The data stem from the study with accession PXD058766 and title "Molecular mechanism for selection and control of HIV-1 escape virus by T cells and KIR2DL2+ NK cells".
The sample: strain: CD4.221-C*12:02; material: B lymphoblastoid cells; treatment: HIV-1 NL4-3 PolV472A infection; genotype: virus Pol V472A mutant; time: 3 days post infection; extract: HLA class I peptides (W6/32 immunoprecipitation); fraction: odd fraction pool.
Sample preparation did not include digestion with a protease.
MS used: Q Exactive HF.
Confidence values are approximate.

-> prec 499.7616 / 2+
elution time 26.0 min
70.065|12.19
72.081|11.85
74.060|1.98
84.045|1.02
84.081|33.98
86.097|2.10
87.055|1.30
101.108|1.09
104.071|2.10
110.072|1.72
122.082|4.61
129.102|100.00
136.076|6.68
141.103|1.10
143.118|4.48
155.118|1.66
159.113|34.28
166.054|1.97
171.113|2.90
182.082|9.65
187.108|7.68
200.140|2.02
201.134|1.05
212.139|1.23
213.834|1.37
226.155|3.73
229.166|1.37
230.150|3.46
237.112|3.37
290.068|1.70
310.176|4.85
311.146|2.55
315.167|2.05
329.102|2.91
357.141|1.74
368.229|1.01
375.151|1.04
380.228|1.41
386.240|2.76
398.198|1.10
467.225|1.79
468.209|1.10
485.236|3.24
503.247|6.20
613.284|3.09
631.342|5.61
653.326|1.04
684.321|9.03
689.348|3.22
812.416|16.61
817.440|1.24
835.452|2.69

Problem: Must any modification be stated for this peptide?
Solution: No, there is none to report.

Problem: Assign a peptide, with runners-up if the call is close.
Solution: SVKADSTKY
Posterior probability: 99%

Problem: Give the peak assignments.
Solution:
imm. V: 72.081
imm. T: 74.060
imm. K-NH3: 84.081
imm. K: 101.108
imm. Y: 136.076
a(2): 159.113
y(1): 182.082
b(2): 187.108
y(2): 310.176
internal KAD: 315.167
b(4)-H2O: 368.229
internal ADST: 375.151
b(4): 386.240
y(7)-NH3++: 398.198
y(5): 613.284
y(6): 684.321
b(7): 689.348
y(7): 812.416
b(8): 817.440

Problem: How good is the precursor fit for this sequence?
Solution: Calculated m/z: 499.7613; error: +0.6 ppm.

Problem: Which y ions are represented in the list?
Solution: y1, y2, y5, y6 and y7.

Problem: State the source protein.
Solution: Protein TALPID3 (KIAA0586, Q9BVV6, Homo sapiens), residues 883 to 891.